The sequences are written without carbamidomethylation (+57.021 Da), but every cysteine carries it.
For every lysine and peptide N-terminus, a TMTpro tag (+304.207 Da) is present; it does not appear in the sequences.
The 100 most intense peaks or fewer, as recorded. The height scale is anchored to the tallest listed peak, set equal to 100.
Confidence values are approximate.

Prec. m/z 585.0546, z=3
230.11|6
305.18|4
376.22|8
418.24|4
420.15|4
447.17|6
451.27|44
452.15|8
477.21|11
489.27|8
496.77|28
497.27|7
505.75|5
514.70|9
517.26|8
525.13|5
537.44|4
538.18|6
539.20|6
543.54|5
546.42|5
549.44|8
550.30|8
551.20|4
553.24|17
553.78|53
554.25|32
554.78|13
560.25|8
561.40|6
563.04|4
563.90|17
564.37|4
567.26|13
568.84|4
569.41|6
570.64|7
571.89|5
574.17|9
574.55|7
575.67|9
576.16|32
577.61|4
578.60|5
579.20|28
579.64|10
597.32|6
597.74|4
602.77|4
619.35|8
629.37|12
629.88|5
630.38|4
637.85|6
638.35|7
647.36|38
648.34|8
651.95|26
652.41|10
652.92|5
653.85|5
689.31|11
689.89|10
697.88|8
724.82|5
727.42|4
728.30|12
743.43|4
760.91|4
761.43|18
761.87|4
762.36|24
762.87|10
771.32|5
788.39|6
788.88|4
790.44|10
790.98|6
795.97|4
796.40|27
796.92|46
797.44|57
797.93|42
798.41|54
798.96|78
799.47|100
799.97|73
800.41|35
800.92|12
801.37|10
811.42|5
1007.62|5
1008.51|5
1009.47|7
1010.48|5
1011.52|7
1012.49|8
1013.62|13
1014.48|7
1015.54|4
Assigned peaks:
mz,ion
451.27,y1
550.30,y2
647.36,y3
761.43,y4
689.31,y7++
376.22,b1
447.17,b2
560.25,b3
496.77,b4++
553.78,b5++
651.95,b7++
629.37,y3-H2O
579.20,prec-H2O+++
452.15,y1 M+1
648.34,y3 M+1
Suggested sequence: AALKNPVK
Match confidence: very high, 99%
Modified residues: only the fixed ones | Theoretical neutral mass: 1752.1443 Da | Mass error: -1.3 ppm | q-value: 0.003 | Protein: Probable ATP-dependent RNA helicase DDX47 (DDX47, Q9H0S4) | Protein positions: 218-225 | Organism: Homo sapiens | Neutral mass: 1752.142 Da

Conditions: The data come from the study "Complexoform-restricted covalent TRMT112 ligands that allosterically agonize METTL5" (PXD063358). Sample from Homo sapiens. Recorded for this sample: strain: Ramos; material: cells; extract: streptavidin enrichment of probe-labelled proteins (protein-directed ABPP); method: TMT multiplex, MS3, Orbitrap; multiplexed conditions: DMSO or competitors FWG-1A, FWG-1B, FWG-2A, FWG-2B (50 µM, 3 h) followed by alkyne probes FWG-3A, FWG-3B, FWG-4A, FWG-4B (10 µM, 1 h); fraction: 10. The digest was prepared with trypsin. Fragmentation used: CID. Expect fragment mass errors of up to 0.5 m/z.